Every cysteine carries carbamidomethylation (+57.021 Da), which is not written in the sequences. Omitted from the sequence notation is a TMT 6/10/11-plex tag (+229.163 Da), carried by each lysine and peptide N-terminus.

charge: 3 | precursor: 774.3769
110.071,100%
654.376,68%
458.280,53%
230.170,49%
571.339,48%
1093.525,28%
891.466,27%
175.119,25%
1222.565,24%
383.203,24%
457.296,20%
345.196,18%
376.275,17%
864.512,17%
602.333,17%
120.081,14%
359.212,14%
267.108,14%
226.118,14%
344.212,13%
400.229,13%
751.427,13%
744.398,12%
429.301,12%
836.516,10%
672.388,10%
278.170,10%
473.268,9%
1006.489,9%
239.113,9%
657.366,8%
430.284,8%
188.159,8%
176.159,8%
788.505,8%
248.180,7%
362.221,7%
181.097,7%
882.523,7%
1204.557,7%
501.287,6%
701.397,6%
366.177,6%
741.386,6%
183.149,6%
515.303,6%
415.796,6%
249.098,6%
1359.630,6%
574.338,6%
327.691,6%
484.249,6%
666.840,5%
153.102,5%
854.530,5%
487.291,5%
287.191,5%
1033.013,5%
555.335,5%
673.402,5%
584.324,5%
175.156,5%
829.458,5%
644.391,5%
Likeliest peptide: GGLNT[Phospho]PLHESDFSGVTPQR, probability 99%
Mods: phosphorylation on T5; Monoisotopic mass: 2320.1052 Da; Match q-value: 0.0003; Source protein: Cell division cycle 5-like protein (CDC5L, Q99459); Measured neutral mass: 2320.109 Da; Stretches of unproven order: T5-L7, G14-T16, P17-Q18
Peak labels:
m/z 110.071: immonium H
m/z 654.376: b5-98
m/z 230.170: whole tag
m/z 571.339: b4
m/z 1093.525: y10
m/z 891.466: y8
m/z 175.119: y1
m/z 1222.565: y11
m/z 383.203: y3-17
m/z 457.296: b3
m/z 864.512: b7-98
m/z 120.081: immonium F
m/z 267.108: int HE
m/z 226.118: int PQ
m/z 344.212: b2
m/z 400.229: y3
m/z 751.427: b6-98
m/z 744.398: y7
m/z 429.301: a3
m/z 1006.489: y9
m/z 239.113: int HE-28
m/z 657.366: y6
m/z 1204.557: y11-18
m/z 249.098: int HE-18
m/z 1359.630: y12
m/z 484.249: y4-17
m/z 666.840: b11-98(2+)
m/z 287.191: b1

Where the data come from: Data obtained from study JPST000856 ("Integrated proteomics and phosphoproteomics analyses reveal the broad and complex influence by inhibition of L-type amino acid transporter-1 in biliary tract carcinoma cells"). The sample derives from Homo sapiens. The sample: strain: KKU-100; material: biliary tract cancer cells; extract: IMAC phosphopeptide enrichment. Protease for the digest: trypsin. The instrument was Q Exactive.